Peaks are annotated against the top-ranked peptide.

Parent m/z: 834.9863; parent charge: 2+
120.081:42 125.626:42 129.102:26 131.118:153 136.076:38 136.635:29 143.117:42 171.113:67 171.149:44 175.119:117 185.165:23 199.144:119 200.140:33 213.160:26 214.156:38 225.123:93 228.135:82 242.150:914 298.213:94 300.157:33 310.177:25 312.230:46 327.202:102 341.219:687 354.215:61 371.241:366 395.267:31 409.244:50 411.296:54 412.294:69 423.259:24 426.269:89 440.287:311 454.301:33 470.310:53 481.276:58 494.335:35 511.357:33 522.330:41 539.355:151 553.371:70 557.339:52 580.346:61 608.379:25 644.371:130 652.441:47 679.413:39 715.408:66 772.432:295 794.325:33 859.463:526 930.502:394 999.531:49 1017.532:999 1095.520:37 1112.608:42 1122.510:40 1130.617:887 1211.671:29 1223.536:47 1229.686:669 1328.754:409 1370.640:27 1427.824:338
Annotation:
  175.119 y1
  371.241 y3
  470.310 y4
  557.339 y5
  644.371 y6
  715.408 y7
  772.432 y8
  859.463 y9
  930.502 y10
  1017.532 y11
  1130.617 y12
  1229.686 y13
  1328.754 y14
  1427.824 y15
  242.150 b2
  341.219 b3
  440.287 b4
  539.355 b5
  652.441 b6
  354.215 y3-NH3
  999.531 y11-H2O
  1112.608 y12-H2O
  1211.671 y13-H2O
  225.123 b2-NH3
  423.259 b4-NH3
  522.330 b5-NH3
  214.156 a2
  412.294 a4
  511.357 a5
  171.149 int VV-CO
  185.165 int VL-CO
  199.144 int VV
  200.140 int QV-CO
  213.160 int VL
  228.135 int QV
  298.213 int VVV
  312.230 int VVL
  327.202 int QVV
  411.296 int VVVL
  426.269 int QVVV
What it could be:
* IQVVVLSASGASSVPVR [secure, 99%]
Modified residues: none | Molecular formula: C73H129N21O23 | Monoisotopic mass: 1667.9570 Da | Error: +0.6 ppm | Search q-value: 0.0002

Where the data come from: The sample: strain: H9c2. The proteins underwent trypsin digestion. These are HCD spectra.